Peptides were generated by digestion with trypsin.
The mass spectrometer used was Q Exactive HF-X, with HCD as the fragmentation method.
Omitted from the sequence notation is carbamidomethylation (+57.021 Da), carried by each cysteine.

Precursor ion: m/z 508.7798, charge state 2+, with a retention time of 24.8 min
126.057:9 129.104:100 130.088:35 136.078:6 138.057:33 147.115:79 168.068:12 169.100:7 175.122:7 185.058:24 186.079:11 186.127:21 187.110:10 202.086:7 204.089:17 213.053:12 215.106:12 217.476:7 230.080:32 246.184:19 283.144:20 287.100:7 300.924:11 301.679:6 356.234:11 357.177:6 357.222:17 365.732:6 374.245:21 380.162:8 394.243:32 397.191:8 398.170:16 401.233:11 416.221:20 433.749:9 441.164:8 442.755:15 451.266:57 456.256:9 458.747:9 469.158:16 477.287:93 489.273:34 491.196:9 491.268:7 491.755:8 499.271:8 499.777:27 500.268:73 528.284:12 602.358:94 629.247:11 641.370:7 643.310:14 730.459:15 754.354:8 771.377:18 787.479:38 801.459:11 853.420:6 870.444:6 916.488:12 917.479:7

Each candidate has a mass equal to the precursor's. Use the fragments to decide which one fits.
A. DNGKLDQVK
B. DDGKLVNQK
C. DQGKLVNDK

A
b and y ions with a match: 16 for A, 3 for B and 5 for C.

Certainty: 99%
Peak identities: 129.104 y1-H2O, 602.358 y5, 147.115 y1, 500.268 parent-NH3 2+, 451.266 y8 2+, 787.479 y7, 130.088 y1-NH3, 489.273 y4, 394.243 y7 2+, 230.080 b2, 499.777 parent-H2O 2+, 374.245 y3, 186.127 int GK, 246.184 y2, 771.377 b7, 357.222 y3-NH3, 398.170 b4-NH3, 730.459 y6, 442.755 y8-NH3 2+, 643.310 b6, 528.284 b5, 213.053 b2-NH3, 356.234 y3-H2O, 754.354 b7-NH3, 397.191 b4-H2O, 202.086 a2, 287.100 b3, 853.420 b8-NH3, 365.732 y6 2+, 870.444 b8